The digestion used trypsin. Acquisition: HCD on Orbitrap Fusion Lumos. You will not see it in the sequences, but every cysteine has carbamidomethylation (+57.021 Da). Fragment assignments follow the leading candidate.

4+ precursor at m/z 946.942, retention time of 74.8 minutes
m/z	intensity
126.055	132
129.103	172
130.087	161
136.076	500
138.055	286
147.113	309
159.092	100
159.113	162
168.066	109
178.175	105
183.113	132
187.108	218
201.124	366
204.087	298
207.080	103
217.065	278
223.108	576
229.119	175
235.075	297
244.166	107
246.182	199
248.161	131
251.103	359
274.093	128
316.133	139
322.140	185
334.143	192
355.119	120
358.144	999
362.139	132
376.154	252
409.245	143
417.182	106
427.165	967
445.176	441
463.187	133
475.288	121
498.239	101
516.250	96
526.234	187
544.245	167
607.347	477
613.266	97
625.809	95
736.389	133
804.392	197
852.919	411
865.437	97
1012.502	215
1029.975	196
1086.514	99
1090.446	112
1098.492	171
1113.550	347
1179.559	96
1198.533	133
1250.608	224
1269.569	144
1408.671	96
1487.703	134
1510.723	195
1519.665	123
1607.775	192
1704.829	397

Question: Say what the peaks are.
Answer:
147.11 → y1 +K
246.18 → y2 +V
409.25 → y3 +Y
607.35 → y5 +PT
736.39 → y6 +E
865.44 → y7 +E
1012.50 → y8 +F
1113.55 → y9 +T
1250.61 → y10 +H
625.81 → y10++
1510.72 → y12 +PY
1607.78 → y13 +P
804.39 → y13++
1704.83 → y14 +P
852.92 → y14++
1029.98 → y17++ +HGC
1086.51 → y18++ +L
1179.56 → y19++ +W
229.12 → b2 +EV
376.15 → b3 +M(+15.99)
463.19 → b4 +S
129.10 → y1-H2O
130.09 → y1-NH3
498.24 → y8-NH3++
358.14 → b3-H2O
445.18 → b4-H2O
544.25 → b5-H2O
201.12 → a2
159.11 → int SV-CO
187.11 → int SV
207.08 → int M(+15.99)S-CO
217.07 → int M(+15.99)S-H2O
223.11 → int SY-CO
235.08 → int M(+15.99)S
251.10 → int SY
316.13 → int VM(+15.99)S-H2O
322.14 → int SYA
334.14 → int VM(+15.99)S
355.12 → int HGC
136.08 → imm(Y)
159.09 → imm(W)

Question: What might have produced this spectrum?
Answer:
* EVM(+15.99)SVSYASTNLEWLHGCPPPYHTFEEPTYVK, 0.99

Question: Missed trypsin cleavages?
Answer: It has none.

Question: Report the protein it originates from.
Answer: Cytochrome c oxidase subunit 1 (Mtco1, P00397, Mus musculus), residues 481 to 512; it is shared, with other genes numbering 3.

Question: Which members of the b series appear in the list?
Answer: b2, b3 and b4.

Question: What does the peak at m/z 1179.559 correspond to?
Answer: m/z 1179.559 is y19++: the last 19 residues (WLHGCPPPYHTFEEPTYVK), charge 2+.